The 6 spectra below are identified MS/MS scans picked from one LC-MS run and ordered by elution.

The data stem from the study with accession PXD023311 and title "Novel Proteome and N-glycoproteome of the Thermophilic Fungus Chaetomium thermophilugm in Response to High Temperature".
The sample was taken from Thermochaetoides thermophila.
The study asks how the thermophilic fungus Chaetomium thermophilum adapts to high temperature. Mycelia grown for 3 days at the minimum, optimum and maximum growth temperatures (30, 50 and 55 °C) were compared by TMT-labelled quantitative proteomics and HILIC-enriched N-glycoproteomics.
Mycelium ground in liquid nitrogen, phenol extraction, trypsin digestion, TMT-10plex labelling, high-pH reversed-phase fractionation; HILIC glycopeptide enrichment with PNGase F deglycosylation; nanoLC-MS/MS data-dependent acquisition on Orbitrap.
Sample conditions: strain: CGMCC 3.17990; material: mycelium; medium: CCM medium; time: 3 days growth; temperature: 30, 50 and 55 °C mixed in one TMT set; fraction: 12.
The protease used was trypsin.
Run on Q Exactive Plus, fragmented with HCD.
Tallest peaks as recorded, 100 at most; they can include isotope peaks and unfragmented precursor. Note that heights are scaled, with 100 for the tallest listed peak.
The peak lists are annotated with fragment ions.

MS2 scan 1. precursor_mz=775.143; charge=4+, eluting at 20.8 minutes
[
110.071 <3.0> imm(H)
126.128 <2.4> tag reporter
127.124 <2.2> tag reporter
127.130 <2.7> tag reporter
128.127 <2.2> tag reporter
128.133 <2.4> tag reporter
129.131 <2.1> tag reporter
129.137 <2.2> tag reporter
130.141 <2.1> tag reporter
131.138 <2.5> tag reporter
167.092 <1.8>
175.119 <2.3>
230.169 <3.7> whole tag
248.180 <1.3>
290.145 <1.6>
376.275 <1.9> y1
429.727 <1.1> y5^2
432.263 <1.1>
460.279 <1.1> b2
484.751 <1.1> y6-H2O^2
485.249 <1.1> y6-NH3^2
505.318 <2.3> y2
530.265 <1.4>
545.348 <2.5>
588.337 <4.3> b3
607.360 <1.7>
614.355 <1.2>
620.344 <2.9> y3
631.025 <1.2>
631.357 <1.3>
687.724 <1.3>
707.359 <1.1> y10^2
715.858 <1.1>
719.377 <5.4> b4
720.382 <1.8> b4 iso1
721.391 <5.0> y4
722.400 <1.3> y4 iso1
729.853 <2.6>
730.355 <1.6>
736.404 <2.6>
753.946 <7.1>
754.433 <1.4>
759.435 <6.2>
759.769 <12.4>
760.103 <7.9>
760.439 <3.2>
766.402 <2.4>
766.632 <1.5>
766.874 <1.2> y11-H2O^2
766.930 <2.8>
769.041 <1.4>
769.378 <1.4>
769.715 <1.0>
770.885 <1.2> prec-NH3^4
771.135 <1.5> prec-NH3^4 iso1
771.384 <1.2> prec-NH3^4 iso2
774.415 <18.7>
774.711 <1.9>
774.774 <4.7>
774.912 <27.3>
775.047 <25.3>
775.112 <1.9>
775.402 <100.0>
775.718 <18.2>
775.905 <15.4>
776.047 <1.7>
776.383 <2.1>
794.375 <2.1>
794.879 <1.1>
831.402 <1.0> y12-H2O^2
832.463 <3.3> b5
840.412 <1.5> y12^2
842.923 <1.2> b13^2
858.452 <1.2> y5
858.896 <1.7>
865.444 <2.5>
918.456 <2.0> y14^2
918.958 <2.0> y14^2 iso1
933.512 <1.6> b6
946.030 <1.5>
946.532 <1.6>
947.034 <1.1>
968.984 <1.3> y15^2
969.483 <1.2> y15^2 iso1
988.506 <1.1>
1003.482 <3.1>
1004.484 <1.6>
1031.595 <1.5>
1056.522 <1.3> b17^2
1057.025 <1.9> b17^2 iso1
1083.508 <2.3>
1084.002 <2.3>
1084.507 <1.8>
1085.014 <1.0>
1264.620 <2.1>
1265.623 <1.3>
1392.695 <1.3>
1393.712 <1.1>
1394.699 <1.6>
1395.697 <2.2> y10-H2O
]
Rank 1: (tmt)-MVQMLTNNTGVEHIQADQHTDEK(tmt)
Match probability: 99%
Modified residues: a TMT 6/10/11-plex tag on the N-terminus and a TMT 6/10/11-plex tag on K23; Chemical formula: C124[13C]8H215N35[15N]2O44S2; Theoretical neutral mass: 3096.5374 Da; Intensity explained: 21%

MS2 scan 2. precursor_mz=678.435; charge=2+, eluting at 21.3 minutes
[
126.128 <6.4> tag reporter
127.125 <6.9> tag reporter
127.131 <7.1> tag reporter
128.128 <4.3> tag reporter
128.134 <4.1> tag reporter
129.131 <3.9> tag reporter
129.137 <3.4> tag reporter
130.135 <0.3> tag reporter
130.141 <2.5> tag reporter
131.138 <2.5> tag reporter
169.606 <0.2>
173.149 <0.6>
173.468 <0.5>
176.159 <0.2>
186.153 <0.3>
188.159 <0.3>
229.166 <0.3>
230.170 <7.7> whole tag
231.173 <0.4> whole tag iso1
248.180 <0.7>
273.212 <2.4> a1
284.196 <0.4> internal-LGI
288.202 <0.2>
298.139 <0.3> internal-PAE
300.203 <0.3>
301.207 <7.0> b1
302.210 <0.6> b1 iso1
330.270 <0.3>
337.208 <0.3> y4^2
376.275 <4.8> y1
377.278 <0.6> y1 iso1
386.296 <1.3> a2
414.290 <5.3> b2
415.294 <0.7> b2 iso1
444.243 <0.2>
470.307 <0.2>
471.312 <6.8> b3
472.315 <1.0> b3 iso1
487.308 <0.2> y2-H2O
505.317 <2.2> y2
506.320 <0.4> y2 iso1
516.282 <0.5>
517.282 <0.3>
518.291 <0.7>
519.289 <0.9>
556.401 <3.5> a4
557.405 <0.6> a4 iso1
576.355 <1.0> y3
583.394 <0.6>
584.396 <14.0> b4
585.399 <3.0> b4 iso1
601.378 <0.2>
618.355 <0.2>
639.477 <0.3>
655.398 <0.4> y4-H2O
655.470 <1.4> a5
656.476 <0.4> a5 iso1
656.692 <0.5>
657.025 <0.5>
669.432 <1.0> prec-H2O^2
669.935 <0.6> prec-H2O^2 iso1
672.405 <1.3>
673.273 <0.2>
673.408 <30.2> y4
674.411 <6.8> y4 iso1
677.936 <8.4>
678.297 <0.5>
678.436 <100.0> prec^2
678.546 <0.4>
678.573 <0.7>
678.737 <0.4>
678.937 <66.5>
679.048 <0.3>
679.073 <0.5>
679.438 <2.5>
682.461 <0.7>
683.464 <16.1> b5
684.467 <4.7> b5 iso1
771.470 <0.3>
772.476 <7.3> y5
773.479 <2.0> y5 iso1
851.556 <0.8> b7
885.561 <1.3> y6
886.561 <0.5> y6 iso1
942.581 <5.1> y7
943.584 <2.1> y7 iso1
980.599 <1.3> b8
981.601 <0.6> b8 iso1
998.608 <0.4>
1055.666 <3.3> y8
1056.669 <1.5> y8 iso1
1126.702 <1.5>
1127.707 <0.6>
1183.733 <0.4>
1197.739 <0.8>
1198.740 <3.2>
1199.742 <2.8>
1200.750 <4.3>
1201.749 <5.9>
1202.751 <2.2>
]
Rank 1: (tmt)-ALGIVPAEK(tmt)
Match probability: 99%
Modified residues: a TMT 6/10/11-plex tag on the N-terminus and a TMT 6/10/11-plex tag on K9; Chemical formula: C57[13C]8H112N12[15N]2O16; Theoretical neutral mass: 1354.8590 Da; Intensity explained: 72%

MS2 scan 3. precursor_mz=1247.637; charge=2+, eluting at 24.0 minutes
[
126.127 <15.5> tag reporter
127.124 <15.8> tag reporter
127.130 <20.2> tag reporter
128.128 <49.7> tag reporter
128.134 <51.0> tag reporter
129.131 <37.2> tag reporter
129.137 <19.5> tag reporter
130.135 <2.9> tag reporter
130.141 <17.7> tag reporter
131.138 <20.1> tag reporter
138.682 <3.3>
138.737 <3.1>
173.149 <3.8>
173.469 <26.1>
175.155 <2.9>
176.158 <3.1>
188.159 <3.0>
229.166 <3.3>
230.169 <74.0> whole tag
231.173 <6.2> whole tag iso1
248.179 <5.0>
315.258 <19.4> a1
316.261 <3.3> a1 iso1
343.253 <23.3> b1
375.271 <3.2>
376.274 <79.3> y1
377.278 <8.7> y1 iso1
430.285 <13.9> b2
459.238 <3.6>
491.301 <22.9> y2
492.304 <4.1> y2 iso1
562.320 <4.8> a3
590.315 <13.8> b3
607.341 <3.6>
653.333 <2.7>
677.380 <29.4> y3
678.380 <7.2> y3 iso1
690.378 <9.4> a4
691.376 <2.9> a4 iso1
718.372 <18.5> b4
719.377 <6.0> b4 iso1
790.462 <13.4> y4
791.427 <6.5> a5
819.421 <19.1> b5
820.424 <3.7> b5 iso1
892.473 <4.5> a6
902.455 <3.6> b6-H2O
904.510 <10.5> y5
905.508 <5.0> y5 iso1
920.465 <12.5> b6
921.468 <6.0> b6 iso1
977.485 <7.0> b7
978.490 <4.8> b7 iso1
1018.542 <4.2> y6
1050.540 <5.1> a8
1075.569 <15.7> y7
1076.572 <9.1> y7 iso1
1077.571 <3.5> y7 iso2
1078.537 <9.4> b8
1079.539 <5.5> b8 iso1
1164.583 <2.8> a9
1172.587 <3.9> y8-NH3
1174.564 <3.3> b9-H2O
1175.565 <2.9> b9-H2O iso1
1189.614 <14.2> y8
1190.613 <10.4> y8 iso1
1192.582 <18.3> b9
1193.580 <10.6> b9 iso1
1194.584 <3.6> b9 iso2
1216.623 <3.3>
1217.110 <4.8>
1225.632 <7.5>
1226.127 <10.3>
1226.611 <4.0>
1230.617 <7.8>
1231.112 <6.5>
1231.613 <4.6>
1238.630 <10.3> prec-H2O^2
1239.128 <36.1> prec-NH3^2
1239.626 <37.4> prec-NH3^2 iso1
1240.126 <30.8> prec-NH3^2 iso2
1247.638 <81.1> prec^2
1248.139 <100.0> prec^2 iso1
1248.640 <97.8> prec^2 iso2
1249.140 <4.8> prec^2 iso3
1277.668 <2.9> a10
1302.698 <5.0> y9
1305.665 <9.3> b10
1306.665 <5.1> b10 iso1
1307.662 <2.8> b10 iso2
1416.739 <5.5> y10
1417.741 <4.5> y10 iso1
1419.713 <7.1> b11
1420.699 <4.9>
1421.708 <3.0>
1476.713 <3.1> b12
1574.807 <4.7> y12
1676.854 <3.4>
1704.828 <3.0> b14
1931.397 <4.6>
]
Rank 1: (tmt)-ISC(cam)QTTGTNINGNNLWDK(tmt)
Match probability: 99%
Modified residues: a TMT 6/10/11-plex tag on the N-terminus, carbamidomethylation on C3 and a TMT 6/10/11-plex tag on K18; Chemical formula: C100[13C]8H174N28[15N]2O35S; Theoretical neutral mass: 2493.2688 Da; Intensity explained: 91%

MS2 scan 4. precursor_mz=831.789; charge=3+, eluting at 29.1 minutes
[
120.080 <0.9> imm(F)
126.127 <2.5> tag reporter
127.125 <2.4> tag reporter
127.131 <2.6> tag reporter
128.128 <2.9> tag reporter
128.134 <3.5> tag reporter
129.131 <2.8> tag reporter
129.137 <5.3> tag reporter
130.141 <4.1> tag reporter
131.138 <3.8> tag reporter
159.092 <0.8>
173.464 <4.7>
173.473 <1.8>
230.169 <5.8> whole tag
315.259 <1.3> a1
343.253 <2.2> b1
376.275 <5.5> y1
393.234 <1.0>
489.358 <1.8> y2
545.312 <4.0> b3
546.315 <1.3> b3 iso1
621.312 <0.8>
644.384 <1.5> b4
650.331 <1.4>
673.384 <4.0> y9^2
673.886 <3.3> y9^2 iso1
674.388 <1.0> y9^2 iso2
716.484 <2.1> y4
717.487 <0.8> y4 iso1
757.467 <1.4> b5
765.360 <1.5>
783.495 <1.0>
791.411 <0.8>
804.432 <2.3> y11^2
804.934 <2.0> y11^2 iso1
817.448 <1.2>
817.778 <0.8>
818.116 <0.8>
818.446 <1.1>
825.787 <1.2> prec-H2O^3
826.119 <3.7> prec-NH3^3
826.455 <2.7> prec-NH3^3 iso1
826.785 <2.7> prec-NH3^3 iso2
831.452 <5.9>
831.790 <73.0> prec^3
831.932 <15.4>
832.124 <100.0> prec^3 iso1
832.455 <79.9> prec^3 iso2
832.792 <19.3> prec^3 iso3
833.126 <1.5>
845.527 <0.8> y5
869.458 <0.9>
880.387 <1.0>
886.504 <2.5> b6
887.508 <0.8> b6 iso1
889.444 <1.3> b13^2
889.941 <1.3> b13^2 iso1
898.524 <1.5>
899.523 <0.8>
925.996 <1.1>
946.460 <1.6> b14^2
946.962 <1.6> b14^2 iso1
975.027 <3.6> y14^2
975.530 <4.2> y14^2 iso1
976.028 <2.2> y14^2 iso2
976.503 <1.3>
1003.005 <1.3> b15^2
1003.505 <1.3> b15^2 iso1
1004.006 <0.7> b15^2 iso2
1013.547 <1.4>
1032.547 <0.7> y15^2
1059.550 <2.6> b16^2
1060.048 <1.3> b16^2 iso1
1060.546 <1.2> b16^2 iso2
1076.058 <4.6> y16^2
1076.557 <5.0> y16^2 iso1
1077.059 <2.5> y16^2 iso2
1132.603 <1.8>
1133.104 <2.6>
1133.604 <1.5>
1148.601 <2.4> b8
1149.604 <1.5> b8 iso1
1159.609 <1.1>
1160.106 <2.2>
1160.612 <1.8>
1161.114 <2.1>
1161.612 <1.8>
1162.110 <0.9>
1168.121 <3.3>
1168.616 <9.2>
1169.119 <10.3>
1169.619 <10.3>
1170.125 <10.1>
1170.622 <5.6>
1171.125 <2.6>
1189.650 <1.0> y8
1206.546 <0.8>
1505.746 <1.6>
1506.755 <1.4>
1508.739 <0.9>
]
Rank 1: (tmt)-ISDVIEFDRENTENLIK(tmt)
Match probability: 99%
Modified residues: a TMT 6/10/11-plex tag on the N-terminus and a TMT 6/10/11-plex tag on K17; Chemical formula: C104[13C]8H183N25[15N]2O36; Theoretical neutral mass: 2492.3528 Da; Intensity explained: 77%

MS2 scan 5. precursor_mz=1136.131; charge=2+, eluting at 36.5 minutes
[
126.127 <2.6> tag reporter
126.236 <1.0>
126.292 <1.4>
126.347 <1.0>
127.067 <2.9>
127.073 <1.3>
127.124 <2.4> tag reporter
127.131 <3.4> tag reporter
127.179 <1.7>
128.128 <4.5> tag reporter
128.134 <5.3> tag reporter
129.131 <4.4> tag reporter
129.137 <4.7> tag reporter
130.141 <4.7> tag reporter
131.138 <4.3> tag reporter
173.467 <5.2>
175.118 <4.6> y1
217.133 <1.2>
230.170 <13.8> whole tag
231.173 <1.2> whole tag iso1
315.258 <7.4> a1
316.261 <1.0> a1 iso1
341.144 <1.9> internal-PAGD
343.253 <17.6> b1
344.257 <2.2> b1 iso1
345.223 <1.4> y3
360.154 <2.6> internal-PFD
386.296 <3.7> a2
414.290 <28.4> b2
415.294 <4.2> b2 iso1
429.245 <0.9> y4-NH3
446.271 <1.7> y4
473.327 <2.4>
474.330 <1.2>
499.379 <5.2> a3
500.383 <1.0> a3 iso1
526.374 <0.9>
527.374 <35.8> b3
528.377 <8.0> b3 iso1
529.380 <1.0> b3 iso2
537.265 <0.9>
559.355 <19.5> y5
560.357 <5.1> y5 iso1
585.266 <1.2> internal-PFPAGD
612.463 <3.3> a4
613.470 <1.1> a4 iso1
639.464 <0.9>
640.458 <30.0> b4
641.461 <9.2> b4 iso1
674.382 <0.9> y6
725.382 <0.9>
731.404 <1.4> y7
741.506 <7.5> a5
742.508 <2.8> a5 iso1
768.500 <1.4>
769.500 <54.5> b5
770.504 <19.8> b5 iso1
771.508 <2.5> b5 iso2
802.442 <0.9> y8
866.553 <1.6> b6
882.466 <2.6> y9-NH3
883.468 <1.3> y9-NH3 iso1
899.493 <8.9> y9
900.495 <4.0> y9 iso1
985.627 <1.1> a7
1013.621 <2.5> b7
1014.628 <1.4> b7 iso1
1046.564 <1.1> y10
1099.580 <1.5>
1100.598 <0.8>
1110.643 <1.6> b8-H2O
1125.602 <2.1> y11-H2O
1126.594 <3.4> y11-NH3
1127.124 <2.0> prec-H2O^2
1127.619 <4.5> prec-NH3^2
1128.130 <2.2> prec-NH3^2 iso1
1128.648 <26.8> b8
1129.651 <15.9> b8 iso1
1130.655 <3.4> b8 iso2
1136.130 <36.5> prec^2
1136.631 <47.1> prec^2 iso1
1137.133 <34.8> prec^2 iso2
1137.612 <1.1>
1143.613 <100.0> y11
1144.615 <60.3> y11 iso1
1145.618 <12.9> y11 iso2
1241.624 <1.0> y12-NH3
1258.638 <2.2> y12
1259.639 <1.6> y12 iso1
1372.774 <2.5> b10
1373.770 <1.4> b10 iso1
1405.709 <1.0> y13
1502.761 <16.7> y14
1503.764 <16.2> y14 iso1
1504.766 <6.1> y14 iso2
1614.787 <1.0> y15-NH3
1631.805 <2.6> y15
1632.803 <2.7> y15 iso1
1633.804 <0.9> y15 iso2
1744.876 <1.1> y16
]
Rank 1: (tmt)-LALLEPFDPFPAGDLTGLR
Match probability: 99%
Modified residues: a TMT 6/10/11-plex tag on the N-terminus; Chemical formula: C104[13C]4H168N23[15N]O29; Theoretical neutral mass: 2270.2514 Da; Intensity explained: 97%

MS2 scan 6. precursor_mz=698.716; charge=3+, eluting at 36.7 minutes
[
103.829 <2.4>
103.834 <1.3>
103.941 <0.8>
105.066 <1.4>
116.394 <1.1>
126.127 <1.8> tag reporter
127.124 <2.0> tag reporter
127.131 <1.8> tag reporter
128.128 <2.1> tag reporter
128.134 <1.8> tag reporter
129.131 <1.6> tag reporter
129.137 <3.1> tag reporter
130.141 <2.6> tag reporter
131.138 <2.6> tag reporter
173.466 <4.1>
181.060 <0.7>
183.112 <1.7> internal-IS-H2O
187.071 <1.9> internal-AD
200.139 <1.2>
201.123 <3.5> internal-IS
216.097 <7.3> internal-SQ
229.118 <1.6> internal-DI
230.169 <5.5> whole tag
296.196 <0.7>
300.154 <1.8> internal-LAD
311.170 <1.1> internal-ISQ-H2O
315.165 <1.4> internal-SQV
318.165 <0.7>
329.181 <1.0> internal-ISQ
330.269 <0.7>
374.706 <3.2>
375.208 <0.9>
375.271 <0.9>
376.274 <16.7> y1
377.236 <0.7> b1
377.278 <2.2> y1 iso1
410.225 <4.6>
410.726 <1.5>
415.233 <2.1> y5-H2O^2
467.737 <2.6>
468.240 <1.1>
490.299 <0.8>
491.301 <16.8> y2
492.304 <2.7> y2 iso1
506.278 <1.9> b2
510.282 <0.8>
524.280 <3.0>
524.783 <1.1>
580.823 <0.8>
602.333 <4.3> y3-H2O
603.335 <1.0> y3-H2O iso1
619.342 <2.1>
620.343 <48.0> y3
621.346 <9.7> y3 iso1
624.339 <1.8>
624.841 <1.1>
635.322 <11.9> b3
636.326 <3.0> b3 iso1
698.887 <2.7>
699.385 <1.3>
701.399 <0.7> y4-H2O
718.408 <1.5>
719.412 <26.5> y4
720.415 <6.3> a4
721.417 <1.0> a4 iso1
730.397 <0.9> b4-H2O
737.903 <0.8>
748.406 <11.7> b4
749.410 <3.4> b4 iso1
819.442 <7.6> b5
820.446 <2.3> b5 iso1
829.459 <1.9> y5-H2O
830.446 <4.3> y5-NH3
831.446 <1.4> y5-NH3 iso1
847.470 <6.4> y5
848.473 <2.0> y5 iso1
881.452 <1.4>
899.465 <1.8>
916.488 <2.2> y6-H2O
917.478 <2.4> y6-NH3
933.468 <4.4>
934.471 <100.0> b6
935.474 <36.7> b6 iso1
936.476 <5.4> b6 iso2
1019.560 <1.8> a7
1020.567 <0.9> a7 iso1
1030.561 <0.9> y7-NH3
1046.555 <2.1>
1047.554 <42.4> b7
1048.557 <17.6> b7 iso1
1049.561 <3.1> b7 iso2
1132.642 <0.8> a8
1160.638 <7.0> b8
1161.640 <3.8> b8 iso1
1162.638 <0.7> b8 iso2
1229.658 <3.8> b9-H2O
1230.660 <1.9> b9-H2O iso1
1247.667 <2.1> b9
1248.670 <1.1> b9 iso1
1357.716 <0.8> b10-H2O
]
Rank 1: (tmt)-FEELADIISQVEDK(tmt)
Match probability: 99%
Modified residues: a TMT 6/10/11-plex tag on the N-terminus and a TMT 6/10/11-plex tag on K14; Chemical formula: C88[13C]8H154N18[15N]2O31; Theoretical neutral mass: 2093.1298 Da; Intensity explained: 89%